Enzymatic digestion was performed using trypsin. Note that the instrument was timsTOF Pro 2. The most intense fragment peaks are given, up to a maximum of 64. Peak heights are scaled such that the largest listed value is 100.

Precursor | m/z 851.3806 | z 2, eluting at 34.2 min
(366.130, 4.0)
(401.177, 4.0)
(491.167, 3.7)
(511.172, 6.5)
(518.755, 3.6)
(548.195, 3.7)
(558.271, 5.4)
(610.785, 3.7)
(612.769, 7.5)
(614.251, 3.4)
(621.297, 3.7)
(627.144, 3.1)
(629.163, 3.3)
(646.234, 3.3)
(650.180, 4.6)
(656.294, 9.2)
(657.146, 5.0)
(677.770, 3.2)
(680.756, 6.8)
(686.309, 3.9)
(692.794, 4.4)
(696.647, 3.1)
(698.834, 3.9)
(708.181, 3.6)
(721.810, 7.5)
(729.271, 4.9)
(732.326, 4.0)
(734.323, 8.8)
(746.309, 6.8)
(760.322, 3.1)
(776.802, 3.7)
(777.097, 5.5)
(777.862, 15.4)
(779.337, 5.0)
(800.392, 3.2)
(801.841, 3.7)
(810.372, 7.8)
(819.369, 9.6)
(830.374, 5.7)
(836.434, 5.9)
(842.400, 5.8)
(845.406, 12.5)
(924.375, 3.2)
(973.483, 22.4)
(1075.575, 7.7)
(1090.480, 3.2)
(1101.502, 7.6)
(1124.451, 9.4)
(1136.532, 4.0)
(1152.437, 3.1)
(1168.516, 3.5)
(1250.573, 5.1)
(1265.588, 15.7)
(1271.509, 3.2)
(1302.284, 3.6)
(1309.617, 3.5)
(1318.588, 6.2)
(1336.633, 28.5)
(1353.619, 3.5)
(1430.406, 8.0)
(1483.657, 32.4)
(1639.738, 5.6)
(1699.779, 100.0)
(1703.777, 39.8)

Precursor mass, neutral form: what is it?
Computed: 1700.747 Da. Method: (m/z − 1.00728) × 2.

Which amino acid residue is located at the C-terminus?
Glutamate, written E.

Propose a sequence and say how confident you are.
VLSEMREQYEAM(ox)AE
Confidence: very high

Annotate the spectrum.
1483.657 [b12], 1336.633 [b11], 973.483 [b8], 1265.588 [b10], 777.862 [b13^2+], 845.406 [b7], 1124.451 [y9-H2O], 1318.588 [b11-H2O], 729.271 [y6], 366.130 [y3], 1136.532 [b9], 801.841 [y13^2+], 548.195 [y5-H2O]

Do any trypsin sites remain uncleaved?
Missed cleavages: 1; C-terminal to R6.

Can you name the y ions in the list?
y3, y6 and y13.

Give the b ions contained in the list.
b7, b8, b9, b10, b11, b12 and b13.

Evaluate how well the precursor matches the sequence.
From the calculated m/z, 851.3766, an error of +4.7 ppm follows.